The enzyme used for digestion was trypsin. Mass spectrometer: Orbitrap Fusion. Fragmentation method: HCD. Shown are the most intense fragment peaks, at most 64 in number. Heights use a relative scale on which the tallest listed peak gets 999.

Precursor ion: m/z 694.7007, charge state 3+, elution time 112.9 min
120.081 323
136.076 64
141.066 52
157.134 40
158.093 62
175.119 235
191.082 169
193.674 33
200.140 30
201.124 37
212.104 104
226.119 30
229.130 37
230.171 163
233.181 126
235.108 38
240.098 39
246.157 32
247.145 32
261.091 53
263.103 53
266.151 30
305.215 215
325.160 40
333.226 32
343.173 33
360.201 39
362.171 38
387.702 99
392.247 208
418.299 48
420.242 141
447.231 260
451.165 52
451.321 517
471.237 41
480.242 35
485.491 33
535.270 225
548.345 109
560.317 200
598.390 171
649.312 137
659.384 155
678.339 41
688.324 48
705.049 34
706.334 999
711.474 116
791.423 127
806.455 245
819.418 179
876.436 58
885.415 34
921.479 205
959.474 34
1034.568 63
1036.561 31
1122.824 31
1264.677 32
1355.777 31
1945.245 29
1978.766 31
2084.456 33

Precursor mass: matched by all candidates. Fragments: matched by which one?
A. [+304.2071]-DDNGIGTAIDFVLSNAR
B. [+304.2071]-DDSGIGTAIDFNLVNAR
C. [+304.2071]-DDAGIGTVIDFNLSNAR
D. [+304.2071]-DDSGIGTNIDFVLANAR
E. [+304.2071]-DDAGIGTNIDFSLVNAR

A, [+304.2071]-DDNGIGTAIDFVLSNAR.

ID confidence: 99%
Interpreted peaks: 120.081 [Imm-F]; 158.093 [y1-17]; 175.119 [y1]; 201.124 [internal LS]; 229.130 [y2-17]; 235.108 [internal DF-28]; 246.157 [y2]; 247.145 [internal FV]; 263.103 [internal DF]; 305.215 [whole tag]; 343.173 [y3-17]; 360.201 [y3]; 362.171 [internal DFV]; 392.247 [a1]; 420.242 [b1]; 447.231 [y4]; 535.270 [b2]; 560.317 [y5]; 649.312 [b3]; 659.384 [y6]; 678.339 [a4]; 688.324 [b4-18]; 706.334 [b4]; 791.423 [a5]; 806.455 [y7]; 819.418 [b5]; 876.436 [b6]; 921.479 [y8]; 959.474 [b7-18]; 1034.568 [y9]